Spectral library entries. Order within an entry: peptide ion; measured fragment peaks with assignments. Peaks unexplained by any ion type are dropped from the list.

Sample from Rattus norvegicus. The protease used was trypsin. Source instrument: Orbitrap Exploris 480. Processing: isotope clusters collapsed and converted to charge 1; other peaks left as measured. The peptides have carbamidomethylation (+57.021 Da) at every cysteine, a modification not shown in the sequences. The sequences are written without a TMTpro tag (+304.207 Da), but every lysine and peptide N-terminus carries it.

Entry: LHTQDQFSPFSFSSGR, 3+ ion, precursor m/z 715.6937
110.071 31 imm H
120.080 22 imm F
175.118 14 y1
244.092 9 int QD
278.181 25 b2^2
305.213 18 cleaved tag
319.701 26 b3-H2O^2
328.705 10 b3^2
392.734 19 b4^2
418.297 22 b1
441.241 15 b5-H2O^2
514.278 24 b6^2
555.357 15 b2
640.303 34 y6
787.372 23 y7
884.425 100 y8
899.487 30 b5
971.456 46 y9
1027.549 12 b6
1118.522 37 y10
1361.619 8 y12
Confidence: high

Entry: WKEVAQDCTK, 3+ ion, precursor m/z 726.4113
305.213 26 cleaved tag
451.318 32 y1
463.297 10 a1
491.292 12 b1
552.366 12 y2
712.396 39 y3
827.422 26 y4
955.482 17 y5
1026.517 26 y6
1052.634 56 b3
1125.585 11 y7
1151.704 24 b4
1222.741 20 b5
1350.796 13 b6
1465.822 29 b7
1686.921 9 y9
2177.214 100 parent
Confidence: high